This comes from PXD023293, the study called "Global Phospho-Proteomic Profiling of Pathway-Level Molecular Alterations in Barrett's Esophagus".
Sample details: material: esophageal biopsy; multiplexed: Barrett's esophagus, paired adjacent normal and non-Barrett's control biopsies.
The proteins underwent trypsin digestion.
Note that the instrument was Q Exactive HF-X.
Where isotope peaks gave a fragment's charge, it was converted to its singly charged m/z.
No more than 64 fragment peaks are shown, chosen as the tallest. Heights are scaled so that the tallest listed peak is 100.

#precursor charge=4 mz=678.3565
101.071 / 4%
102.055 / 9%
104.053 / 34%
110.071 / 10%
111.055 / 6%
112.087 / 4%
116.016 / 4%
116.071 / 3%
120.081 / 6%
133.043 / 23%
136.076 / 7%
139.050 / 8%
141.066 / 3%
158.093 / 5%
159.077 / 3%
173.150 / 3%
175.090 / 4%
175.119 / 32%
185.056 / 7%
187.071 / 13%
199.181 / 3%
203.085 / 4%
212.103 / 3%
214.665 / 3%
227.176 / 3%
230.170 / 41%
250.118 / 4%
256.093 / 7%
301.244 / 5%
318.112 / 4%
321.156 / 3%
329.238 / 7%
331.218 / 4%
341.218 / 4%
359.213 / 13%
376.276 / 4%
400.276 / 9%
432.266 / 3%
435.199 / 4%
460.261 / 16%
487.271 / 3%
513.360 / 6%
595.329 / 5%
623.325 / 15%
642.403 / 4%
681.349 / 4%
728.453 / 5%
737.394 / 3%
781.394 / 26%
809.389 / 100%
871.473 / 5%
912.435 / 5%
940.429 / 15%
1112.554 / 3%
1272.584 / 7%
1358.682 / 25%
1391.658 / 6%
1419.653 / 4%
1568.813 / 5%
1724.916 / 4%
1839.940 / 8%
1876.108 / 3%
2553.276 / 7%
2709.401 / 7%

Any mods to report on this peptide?
Yes. What should be reported: a TMT 6/10/11-plex tag on the N-terminus and a TMT 6/10/11-plex tag on K13.

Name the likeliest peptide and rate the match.
1) (+229.16)-VALENDDRSEEEK(+229.16)YTAVQR (prob. 0.99)

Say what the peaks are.
175.119 = y1 +R; 737.394 = y6; 1568.813 = y11; 1724.916 = y12 +R; 1839.940 = y13 +D; 329.238 = b1 +(+229.16)-V; 400.276 = b2 +A; 513.360 = b3 +L; 642.403 = b4 +E; 871.473 = b6 +ND; 1358.682 = b10; 158.093 = y1-NH3; 301.244 = a1; 101.071 = immonium Q; 102.055 = immonium E; 112.087 = immonium R-NH3; 136.076 = immonium Y; 230.170 = whole tag

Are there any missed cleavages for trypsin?
Yes; the enzyme missed 2, after R8 and K13.

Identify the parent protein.
Ataxin-2 (ATXN2, Q99700), residues 458 to 476.

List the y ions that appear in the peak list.
y1, y6, y11, y12 and y13.